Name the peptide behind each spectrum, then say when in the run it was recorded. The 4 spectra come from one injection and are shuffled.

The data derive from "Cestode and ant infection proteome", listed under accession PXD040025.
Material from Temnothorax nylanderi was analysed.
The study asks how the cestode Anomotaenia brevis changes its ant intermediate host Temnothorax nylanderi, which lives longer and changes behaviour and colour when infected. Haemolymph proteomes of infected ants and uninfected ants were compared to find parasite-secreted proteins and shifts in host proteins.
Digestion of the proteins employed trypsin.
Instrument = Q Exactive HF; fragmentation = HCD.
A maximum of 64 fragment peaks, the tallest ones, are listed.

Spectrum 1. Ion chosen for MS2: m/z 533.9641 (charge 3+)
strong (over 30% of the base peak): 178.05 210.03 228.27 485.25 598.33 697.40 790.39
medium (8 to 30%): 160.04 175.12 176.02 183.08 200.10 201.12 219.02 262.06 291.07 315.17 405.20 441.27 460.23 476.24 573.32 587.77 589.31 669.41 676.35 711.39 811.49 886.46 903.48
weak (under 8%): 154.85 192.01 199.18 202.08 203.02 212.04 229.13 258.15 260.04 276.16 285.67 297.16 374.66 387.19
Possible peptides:
* GRGVDIVLNSLAEEK (prob. 99%)
Peak identities: {"b5": 485.25, "b6": 598.33, "b7": 697.40, "y7": 790.39, "y4": 476.24, "y8": 903.48, "a7": 669.41, "y6": 676.35, "y8-NH3": 886.46, "int SL": 201.12, "int DIVL": 441.27, "int LNS": 315.17, "y3": 405.20, "y5": 589.31, "y3-H2O": 387.19, "int LNS-H2O": 297.16, "y2-H2O": 258.15, "y2": 276.16, "int NS": 202.08}
RT: 77.9 min

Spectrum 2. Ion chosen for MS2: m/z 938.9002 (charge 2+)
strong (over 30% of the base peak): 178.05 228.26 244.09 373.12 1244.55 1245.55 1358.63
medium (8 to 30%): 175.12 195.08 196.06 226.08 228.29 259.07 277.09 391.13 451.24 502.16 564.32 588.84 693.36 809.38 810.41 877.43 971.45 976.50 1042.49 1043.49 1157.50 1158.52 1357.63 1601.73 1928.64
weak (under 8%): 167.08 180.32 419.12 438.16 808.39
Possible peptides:
* EM[+15.9949]NEISDAYDELFER (prob. 99%)
Peak identities: {"y10": 1244.55, "b3-H2O": 373.12, "y1": 175.12, "b4-H2O": 502.16, "y5": 693.36, "y7": 971.45, "b2-H2O": 259.07, "y8": 1042.49, "y11": 1357.63, "b3": 391.13, "b2": 277.09, "y4": 564.32, "y3": 451.24, "y6": 808.39}
RT: 97.0 min

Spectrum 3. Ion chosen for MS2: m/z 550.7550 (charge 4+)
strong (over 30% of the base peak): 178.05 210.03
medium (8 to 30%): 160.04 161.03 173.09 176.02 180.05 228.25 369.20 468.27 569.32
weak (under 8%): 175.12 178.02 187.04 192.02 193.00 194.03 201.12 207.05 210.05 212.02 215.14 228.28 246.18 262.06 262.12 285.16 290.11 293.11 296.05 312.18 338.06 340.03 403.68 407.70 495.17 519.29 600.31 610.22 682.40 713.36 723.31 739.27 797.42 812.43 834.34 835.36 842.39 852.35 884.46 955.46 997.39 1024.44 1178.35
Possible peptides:
* TAEGGNDHEIYESDLTVGHR (prob. 99%)
Peak identities: {"b2": 173.09, "y5": 569.32, "y3": 369.20, "y4": 468.27, "y1": 175.12, "y6": 682.40, "y8": 884.46, "y7": 797.42, "b10": 1024.44, "y5^2+": 285.16, "y2": 312.18}
RT: 47.7 min

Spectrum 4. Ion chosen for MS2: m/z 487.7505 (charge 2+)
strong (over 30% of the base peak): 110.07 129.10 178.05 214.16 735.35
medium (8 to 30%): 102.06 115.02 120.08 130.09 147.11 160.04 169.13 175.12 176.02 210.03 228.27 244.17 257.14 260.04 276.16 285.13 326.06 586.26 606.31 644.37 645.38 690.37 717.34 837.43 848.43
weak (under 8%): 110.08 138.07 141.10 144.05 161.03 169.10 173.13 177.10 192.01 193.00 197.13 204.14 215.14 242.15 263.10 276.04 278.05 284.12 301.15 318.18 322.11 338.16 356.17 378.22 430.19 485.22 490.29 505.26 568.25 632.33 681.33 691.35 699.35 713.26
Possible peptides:
* HFAETLEK (prob. 99%)
Peak identities: {"imm H": 110.07, "y1-H2O": 129.10, "a2": 257.14, "y1": 147.11, "b2": 285.13, "imm F": 120.08, "y1-NH3": 130.09, "imm E": 102.06, "y6": 690.37, "y7": 837.43, "b5": 586.26, "y2": 276.16, "b6": 699.35, "b4": 485.22, "b5-H2O": 568.25, "y4": 490.29, "b3": 356.17, "b3-H2O": 338.16, "b6-H2O": 681.33}
RT: 30.1 min